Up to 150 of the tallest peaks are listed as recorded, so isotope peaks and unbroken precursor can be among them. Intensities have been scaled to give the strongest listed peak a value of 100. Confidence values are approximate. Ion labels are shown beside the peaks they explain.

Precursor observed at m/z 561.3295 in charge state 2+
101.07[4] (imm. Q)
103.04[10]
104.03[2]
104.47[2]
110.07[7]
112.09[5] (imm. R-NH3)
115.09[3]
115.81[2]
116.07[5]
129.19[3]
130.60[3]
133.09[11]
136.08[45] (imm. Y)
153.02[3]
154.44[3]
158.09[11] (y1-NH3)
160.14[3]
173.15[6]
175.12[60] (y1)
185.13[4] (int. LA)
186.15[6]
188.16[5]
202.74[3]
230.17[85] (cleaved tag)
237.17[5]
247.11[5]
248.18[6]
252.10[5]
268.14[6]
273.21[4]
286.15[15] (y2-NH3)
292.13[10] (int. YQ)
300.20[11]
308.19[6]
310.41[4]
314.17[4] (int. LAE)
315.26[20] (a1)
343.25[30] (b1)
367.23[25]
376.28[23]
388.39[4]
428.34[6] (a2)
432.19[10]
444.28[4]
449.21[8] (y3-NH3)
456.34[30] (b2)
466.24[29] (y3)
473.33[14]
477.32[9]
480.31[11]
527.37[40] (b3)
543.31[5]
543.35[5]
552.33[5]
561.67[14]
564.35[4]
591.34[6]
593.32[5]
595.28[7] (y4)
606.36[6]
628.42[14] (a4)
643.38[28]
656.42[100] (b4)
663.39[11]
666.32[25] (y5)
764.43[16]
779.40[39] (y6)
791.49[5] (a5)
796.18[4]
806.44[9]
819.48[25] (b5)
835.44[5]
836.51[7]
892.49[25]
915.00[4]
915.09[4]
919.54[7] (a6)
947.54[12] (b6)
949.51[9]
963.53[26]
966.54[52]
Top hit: [+229.1629]-LLAEYQR (prob. 99%)
Modifications: a TMT 6/10/11-plex tag on the N-terminus | Molecular formula: C48[13C]4H85N12[15N]O14 | Error: +0.1 ppm | Explained intensity: 58% | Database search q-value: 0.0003 | Source protein: 3'-5' exoribonuclease HELZ2 (HELZ2, A0A8P0NEU3) | Protein positions: 397-403 | Species: Canis lupus | Measured neutral mass: 1120.644 Da

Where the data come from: The sample was prepared from Canis lupus familiaris. Conditions of this sample: strain: MDCK-II. Cleaved with trypsin. The instrument used was Orbitrap Fusion Lumos.